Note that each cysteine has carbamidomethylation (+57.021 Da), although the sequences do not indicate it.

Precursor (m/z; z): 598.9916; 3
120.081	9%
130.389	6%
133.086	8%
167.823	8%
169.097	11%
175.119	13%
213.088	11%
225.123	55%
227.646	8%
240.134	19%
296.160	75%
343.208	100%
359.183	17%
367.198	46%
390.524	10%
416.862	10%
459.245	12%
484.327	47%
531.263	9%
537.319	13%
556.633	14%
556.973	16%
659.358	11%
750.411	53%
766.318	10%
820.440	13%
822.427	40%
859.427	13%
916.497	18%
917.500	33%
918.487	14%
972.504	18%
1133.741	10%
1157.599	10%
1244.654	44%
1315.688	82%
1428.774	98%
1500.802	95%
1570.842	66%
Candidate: [+27.9949]-VPAALAALTHAVGHDPAR
Estimated confidence: toss-up
Neutral mass: 1793.953 Da
Assigned peaks: internal-PA at 169.10, y1 at 175.12, internal-DP at 213.09, b2 at 225.12, internal-PAA at 240.13, b3 at 296.16, y3 at 343.21, b4 at 367.20, y15^2 at 750.41, y8 at 822.43, y12 at 1244.65, y13 at 1315.69, y14 at 1428.77, y16 at 1570.84

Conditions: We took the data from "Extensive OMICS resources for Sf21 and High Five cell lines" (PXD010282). Species in the dataset: Spodoptera frugiperda and Trichoplusia ni. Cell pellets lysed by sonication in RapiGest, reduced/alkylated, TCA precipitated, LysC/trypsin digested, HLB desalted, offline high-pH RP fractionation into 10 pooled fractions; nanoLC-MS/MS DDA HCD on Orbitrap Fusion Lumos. Conditions of this sample: strain: High Five; material: cells; extract: tryptic peptides, high pH reversed-phase prefractionated; method: MaxQuant Andromeda peak list, HCD FTMS. Enzyme used for proteolysis: trypsin. Where isotope peaks gave a fragment's charge, it was converted to its singly charged m/z.